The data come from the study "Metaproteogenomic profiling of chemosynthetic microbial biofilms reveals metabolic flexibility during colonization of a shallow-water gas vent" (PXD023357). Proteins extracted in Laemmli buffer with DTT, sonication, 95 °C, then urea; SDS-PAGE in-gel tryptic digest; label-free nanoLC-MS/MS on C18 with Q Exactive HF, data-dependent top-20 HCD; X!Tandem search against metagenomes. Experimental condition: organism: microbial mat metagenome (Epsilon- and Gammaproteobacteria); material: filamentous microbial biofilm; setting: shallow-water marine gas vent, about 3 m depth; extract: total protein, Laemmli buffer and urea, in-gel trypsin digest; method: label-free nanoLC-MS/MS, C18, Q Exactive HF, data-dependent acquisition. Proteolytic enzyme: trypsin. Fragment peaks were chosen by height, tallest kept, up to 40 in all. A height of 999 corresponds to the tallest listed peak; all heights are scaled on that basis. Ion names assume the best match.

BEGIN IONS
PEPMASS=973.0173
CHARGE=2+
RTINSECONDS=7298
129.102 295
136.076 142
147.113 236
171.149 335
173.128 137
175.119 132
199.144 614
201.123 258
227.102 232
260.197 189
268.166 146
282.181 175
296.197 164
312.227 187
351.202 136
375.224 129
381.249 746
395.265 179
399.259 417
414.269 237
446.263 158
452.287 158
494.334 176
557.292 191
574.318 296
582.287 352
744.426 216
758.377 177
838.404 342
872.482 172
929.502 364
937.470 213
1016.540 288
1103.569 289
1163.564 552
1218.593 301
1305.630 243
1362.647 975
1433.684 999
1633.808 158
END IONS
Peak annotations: 129.102 (y1-H2O); 147.113 (y1); 171.149 (a2); 173.128 (int LS-CO); 199.144 (b2); 201.123 (int LS); 260.197 (y2); 312.227 (b3); 375.224 (y3); 381.249 (b4-H2O); 399.259 (b4); 446.263 (y4); 494.334 (b5-H2O); 557.292 (y5-NH3); 574.318 (y5); 744.426 (y7); 872.482 (y9); 929.502 (b10); 1103.569 (y12); 1218.593 (y13); 1305.630 (y14); 1362.647 (y15); 1433.684 (y16); 1633.808 (y18)
Candidates, best first:
  VVLSIAGSDSSGGAGIQADLK (0.99)
Mods: none
Calculated mass: 1944.0164 Da
Bonds covered: 16 of 20
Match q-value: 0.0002
Residues the ladder does not order: S11-G12, G13-A14, G15-I16